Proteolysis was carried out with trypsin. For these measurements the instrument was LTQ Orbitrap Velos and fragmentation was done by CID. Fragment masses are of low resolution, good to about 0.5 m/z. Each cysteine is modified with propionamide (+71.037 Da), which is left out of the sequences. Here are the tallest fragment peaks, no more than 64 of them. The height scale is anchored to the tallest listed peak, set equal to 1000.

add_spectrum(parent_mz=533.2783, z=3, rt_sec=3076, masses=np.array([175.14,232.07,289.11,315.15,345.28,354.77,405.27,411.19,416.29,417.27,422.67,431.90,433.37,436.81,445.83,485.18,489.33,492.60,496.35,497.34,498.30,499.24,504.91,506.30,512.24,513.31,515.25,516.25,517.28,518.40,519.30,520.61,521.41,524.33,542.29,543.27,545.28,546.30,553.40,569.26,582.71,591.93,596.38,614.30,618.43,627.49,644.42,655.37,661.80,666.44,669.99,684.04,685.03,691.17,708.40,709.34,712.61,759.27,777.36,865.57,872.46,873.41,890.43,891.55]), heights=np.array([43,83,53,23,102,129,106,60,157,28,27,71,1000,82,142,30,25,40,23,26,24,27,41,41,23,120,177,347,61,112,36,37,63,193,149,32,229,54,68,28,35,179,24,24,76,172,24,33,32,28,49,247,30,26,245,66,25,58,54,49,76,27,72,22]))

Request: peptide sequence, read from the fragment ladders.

Taking the precursor at m/z 533.2783 with its charge of 3+, we get a neutral mass of 1596.813 Da.

y series, read from the C-terminus, starting from water plus a proton (19.018):
y1 175.14: +156.12 = R
y2 232.07: +56.93 = G
y3 345.28: +113.21 = L/I
y4 416.29: +71.01 = A
y5 545.28: +128.99 = E
y6 708.40: +163.12 = Y
Going from the last y ion to the whole peptide (MH+): 889.42 = a gap, not read here

b series, N-terminal residue first, counted from a proton (1.007):
b? 485.18: +484.17 = a gap, not read here
b? 614.30: +129.12 = E
b? 777.36: +163.06 = Y
b? 890.43: +113.07 = L/I

These singly charged ions give only part of the sequence: <484.17>EYLYEALGR. L = Leu or Ile.

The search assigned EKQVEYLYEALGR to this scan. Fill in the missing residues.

- EKQV: calculated 484.265, observed 484.17
Its calculated mass is 1596.815 Da, and the precursor gives 1596.813.

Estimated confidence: 0.98
Assigned peaks: 175.14 = y(1), 232.07 = y(2), 345.28 = y(3), 416.29 = y(4), 545.28 = y(5), 708.40 = y(6), 354.77 = y(6)++, 411.19 = y(7)++, 485.18 = b(4), 614.30 = b(5), 777.36 = b(6), 890.43 = b(7), 445.83 = b(7)++, 591.93 = b(9)++, 627.49 = b(10)++, 684.04 = b(11)++, 872.46 = b(7)-H2O, 436.81 = b(7)-H2O++, 518.40 = b(8)-H2O++, 417.27 = y(4) isotope, 546.30 = y(5) isotope, 709.34 = y(6) isotope, 891.55 = b(7) isotope